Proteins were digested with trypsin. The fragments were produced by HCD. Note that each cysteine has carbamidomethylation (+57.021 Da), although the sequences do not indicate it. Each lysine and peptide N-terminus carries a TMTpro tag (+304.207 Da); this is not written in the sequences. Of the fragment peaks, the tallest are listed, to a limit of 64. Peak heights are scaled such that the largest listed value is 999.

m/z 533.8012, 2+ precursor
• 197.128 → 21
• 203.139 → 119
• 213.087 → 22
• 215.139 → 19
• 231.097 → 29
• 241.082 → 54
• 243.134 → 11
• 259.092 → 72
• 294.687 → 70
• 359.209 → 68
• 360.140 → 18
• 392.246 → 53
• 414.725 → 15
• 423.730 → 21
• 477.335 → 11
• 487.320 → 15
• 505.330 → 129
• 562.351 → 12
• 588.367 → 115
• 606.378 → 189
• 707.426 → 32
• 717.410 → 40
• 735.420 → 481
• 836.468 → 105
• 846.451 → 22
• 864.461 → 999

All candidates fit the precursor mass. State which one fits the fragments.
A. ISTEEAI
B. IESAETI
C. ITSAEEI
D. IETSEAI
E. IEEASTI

Candidate A. Matching the b and y ions to the spectrum gives 5 for A, 0 for B, 1 for C, 3 for D and 0 for E.

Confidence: probable, 90%
Interpreted peaks: 864.461: b(5) | 735.420: b(4) | 606.378: b(3) | 505.330: b(2) | 203.139: y(2) | 588.367: b(3)-H2O | 836.468: a(5) | 259.092: internal EE | 241.082: internal EE-H2O | 717.410: b(4)-H2O | 707.426: a(4) | 231.097: internal TE | 213.087: internal TE-H2O | 846.451: b(5)-H2O | 360.140: internal TEE | 487.320: b(2)-H2O | 477.335: a(2)